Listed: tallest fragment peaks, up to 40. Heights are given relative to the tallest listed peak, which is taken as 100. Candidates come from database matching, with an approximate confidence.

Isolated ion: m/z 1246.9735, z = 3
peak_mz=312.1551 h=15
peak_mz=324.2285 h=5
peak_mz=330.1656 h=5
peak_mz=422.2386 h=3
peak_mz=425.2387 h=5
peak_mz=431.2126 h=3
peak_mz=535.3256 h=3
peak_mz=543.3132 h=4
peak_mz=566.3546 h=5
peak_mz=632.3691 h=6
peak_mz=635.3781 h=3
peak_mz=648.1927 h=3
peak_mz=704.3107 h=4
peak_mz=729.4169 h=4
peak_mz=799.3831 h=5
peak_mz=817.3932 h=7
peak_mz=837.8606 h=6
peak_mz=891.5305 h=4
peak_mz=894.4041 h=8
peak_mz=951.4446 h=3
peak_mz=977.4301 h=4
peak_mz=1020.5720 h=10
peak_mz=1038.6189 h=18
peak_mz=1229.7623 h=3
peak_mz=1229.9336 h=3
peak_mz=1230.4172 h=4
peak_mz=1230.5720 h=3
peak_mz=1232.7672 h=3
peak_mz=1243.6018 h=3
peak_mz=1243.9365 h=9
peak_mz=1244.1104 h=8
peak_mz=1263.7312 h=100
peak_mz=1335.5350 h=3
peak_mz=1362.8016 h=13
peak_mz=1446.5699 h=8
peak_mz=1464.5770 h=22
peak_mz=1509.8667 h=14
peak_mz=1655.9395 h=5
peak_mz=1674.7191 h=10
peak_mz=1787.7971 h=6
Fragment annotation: 543.3132 = y5; 729.4169 = y7 +SV; 1038.6189 = y10 +PVI; 1263.7312 = y12 +PQ; 632.3691 = y12²⁺; 1362.8016 = y13 +V; 1509.8667 = y14 +F; 330.1656 = b3 +DTL; 431.2126 = b4 +T; 704.3107 = b7 +GDT; 817.3932 = b8 +L; 977.4301 = b9 +C[Carbamidomethyl]; 1335.5350 = b12 +DDQ; 1464.5770 = b13 +E; 1674.7191 = b15 +PI; 1787.7971 = b16 +I; 312.1551 = b3-H2O; 799.3831 = b8-H2O; 1446.5699 = b13-H2O; 324.2285 = internal-PII; 422.2386 = internal-VPQP; 535.3256 = internal-PQPVI; 566.3546 = internal-PIILE
Best hit: DTLTGDTLC[Carbamidomethyl]DDQEPIILESLFVPQPVISVAVEPK [90%]
PTMs: carbamidomethylation on C9 | Share of listed intensity explained: 76% | Cleavages seen: 15 of 33 | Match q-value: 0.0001 | Protein: Elongation factor G 2 (fusB, P74228) | Protein positions: 379-412

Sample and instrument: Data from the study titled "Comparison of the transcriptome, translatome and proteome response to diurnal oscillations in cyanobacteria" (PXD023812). Taxon: Synechocystis sp. PCC 6803 substr. GT-I. The study asks why oscillating transcription under day-night cycles does not translate into oscillating protein levels in cyanobacteria. Synechocystis sp. PCC 6803 was grown in a turbidostat photobioreactor under an artificial sinusoidal day-night light regime and sampled at five diurnal time points in duplicate. The runs are the shotgun proteomics layer of a transcriptome, translatome and proteome comparison. Recorded for this sample: strain: PCC 6803 substrain GT-I; material: cells; medium: BG-11; setting: turbidostat photobioreactor, artificial day-night light regime, 7% CO2. Digestion protease: trypsin. Note that the data were acquired on Q Exactive HF with HCD fragmentation.